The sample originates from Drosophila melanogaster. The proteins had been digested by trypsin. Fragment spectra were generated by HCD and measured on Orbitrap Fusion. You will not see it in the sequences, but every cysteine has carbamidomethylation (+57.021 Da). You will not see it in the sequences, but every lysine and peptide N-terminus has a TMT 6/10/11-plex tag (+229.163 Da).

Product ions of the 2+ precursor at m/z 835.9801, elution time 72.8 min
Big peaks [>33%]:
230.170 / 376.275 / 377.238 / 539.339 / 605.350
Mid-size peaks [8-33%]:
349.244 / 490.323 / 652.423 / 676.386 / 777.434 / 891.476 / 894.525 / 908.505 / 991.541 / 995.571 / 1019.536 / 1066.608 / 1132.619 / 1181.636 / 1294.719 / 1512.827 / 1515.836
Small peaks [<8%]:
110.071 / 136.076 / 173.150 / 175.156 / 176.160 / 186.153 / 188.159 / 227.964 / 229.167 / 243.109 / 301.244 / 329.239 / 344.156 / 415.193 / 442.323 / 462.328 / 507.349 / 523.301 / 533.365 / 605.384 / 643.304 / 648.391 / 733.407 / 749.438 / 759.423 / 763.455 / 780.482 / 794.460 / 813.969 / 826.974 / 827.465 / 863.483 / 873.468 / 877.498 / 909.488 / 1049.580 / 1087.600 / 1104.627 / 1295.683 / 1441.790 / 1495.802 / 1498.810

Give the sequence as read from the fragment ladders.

The uncharged mass of the precursor at m/z 835.9801 (2+) is 1669.946 Da.

y ladder, starting at 19.018 for water plus a proton, read from the C-terminus:
y1 376.275: +357.257 = K(+229.16)
y2 539.339: +163.064 = Y
y3 652.423: +113.084 = L/I
y4 780.482: +128.059 = Q
y5 894.525: +114.043 = N
y6 995.571: +101.046 = T
y7 1066.608: +71.037 = A
y8 1181.636: +115.028 = D
y9 1294.719: +113.083 = L/I
Mass difference, last y ion to MH+: 376.23 = F with the terminal +229.16

b series | from N-terminus | start H+ (1.007):
b1 377.238: +376.231 = F with the terminal +229.16
b2 490.323: +113.085 = L/I
b3 605.350: +115.027 = D
b4 676.386: +71.036 = A
b5 777.434: +101.048 = T
b6 891.476: +114.042 = N
b7 1019.536: +128.060 = Q
b8 1132.619: +113.083 = L/I
b9 1295.683: +163.064 = Y
The gap from the last b ion to the whole peptide (MH+, less water) is 357.26, which corresponds to K(+229.16)

For the matched peptide, FLDATNQLYK, the calculated mass is 1669.945 Da. The ladders do not distinguish L from I.

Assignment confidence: very strong
Ion assignments:
- tag ion, 230.170
- b3, 605.350
- b1, 377.238
- y1, 376.275
- y2, 539.339
- b7, 1019.536
- a1, 349.244
- b4, 676.386
- y7, 1066.608
- y3, 652.423
- b6, 891.476
- b2, 490.323
- b5, 777.434
- b8, 1132.619
- y5, 894.525
- y8, 1181.636
- y6, 995.571
- y9, 1294.719
- a7, 991.541
- y4, 780.482
- b9, 1295.683
- y4-NH3, 763.455
- precursor-NH3^2, 827.465
- a2, 462.328
- imm(Y), 136.076
- int NQ, 243.109
- a5, 749.438
- b6-H2O, 873.468
- y5-NH3, 877.498
- a6, 863.483
- a8, 1104.627
- int TNQ, 344.156
- b5-H2O, 759.423
- precursor-H2O^2, 826.974
- int ATNQ, 415.193
- a4, 648.391
- y7-NH3, 1049.580